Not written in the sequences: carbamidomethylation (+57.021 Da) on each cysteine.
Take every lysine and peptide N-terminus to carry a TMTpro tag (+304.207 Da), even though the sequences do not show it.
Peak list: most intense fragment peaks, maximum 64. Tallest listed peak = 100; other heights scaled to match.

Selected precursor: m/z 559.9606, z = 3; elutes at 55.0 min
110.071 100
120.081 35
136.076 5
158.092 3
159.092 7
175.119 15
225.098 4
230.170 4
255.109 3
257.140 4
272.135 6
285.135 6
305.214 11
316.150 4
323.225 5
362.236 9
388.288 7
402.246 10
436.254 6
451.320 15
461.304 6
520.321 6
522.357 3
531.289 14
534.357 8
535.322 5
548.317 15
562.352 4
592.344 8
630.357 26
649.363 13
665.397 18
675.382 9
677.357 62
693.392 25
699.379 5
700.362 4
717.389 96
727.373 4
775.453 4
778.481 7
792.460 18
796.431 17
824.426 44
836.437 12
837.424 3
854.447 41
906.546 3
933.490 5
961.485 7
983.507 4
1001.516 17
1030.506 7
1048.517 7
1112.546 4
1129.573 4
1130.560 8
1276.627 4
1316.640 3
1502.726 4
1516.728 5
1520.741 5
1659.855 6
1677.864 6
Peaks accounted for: 175.119: y1, 402.246: y3, 531.289: y4, 630.357: y5, 717.389: y6, 854.447: y7, 1001.516: y8, 1130.560: y9, 1316.640: y10, 362.236: b1, 548.317: b2, 677.357: b3, 824.426: b4, 961.485: b5, 1048.517: b6, 1276.627: b8, 158.092: y1-NH3, 272.135: y2-NH3, 257.140: y4-H2O++, 699.379: y6-H2O, 700.362: y6-NH3, 836.437: y7-H2O, 837.424: y7-NH3, 983.507: y8-H2O, 1112.546: y9-H2O, 1030.506: b6-H2O, 1129.573: b7-H2O, 520.321: a2, 649.363: a3, 796.431: a4, 933.490: a5, 1677.864: parent, 225.098: internal-HS, 285.135: internal-FH, 316.150: internal-SVE, 110.071: immonium H, 120.081: immonium F, 159.092: immonium W, 305.214: cleaved tag
Likeliest peptide: GWEFHSVELNR (prob. 99%)
Modifications: only the fixed ones
Theoretical neutral mass: 1676.8595 Da
Precursor error: +0.3 ppm
Backbone bonds with an ion: 9 of 10
Observed mass: 1676.860 Da

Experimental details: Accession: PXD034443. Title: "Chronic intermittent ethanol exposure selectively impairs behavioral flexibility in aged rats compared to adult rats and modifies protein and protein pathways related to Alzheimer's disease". Sample: Rattus norvegicus. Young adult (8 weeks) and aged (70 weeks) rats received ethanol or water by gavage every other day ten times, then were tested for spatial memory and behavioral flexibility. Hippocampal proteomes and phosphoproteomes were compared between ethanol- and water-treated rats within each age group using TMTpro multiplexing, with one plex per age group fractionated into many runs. Sample details: material: hippocampus; time: aged (70 weeks old at start); tmt mix: ethanol gavage and water gavage rats; fraction: 1. Digest: trypsin. Instrument for these spectra: Q Exactive HF.